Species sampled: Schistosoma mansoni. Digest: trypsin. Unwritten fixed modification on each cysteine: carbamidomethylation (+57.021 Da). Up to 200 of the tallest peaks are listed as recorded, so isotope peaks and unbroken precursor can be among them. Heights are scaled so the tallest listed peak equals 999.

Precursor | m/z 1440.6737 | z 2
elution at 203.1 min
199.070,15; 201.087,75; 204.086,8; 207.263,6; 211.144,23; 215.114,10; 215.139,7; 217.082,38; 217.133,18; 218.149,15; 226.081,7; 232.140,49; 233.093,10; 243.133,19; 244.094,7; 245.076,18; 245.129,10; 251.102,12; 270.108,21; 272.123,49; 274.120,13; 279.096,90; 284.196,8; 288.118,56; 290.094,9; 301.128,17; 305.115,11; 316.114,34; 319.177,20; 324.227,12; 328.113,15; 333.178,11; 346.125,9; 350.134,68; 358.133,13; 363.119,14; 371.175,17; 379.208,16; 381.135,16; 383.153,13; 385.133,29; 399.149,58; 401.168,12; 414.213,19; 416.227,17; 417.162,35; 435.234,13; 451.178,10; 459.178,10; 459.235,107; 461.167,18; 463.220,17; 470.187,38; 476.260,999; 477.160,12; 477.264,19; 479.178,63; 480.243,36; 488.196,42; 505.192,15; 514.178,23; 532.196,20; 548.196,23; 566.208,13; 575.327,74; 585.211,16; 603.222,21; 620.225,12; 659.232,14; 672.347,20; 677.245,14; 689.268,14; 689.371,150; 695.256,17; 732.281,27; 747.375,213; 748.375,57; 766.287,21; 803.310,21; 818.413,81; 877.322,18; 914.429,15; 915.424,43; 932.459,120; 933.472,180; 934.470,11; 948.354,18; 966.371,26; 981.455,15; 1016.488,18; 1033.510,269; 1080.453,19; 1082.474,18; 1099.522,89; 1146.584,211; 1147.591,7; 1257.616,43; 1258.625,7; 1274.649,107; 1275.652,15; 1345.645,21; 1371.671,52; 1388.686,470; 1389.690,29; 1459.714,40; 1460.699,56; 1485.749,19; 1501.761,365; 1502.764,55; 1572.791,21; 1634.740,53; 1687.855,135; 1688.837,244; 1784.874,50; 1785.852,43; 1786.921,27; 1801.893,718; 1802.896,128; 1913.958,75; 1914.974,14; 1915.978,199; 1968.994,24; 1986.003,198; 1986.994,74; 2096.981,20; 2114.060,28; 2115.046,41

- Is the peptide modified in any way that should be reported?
  Nope.

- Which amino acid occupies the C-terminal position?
  R (arginine).

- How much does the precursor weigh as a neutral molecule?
  A neutral mass of 2879.333 Da follows from (m/z − 1.00728) × 2.

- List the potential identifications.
  - YDAESEAEAINWLNQLTNENVPFGR (prob. 99%)

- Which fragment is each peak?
  199.070 → internal ES-H2O
201.087 → internal AE
215.114 → y2-NH3
215.139 → internal LT
217.082 → internal ES
217.133 → internal PF-CO
226.081 → internal NE-H2O
232.140 → y2
244.094 → internal NE
245.129 → internal PF
251.102 → a2
270.108 → internal AES-H2O
272.123 → internal AEA
279.096 → b2
288.118 → internal AES
301.128 → internal NW
316.114 → internal DAE
328.113 → internal ESE-H2O
346.125 → internal ESE
350.134 → b3
358.133 → internal NEN
379.208 → y3
401.168 → internal EAEA
414.213 → internal INW
417.162 → internal AESE
451.178 → a4
459.235 → y4-NH3
461.167 → b4-H2O
476.260 → y4
477.264 → y4 iso1
479.178 → b4
548.196 → b5-H2O
566.208 → b5
575.327 → y5
672.347 → y6-NH3
677.245 → b6-H2O
689.371 → y6
695.256 → b6
766.287 → b7
818.413 → y7
877.322 → b8-H2O
915.424 → y8-NH3
932.459 → y8
948.354 → b9-H2O
966.371 → b9
1016.488 → y9-NH3
1033.510 → y9
1146.584 → y10
1147.591 → y10 iso1
1257.616 → y11-NH3
1258.625 → y11-NH3 iso1
1274.649 → y11
1275.652 → y11 iso1
1371.671 → y12-NH3
1388.686 → y12
1389.690 → y12 iso1
1501.761 → y13
1502.764 → y13 iso1
1687.855 → y14
1784.874 → y15-NH3
1801.893 → y15
1802.896 → y15 iso1
1968.994 → y17-NH3
1986.003 → y17
1986.994 → y17 iso1
2115.046 → y18

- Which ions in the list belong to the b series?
  b2, b3, b4, b5, b6, b7 and b9.

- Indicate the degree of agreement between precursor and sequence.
  -1.2 ppm, based on a calculated m/z of 1440.6754.

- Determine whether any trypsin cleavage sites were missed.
  Missed sites: 0.

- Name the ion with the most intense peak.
  m/z 476.260: y4, the last 4 residues (PFGR), charge 1+.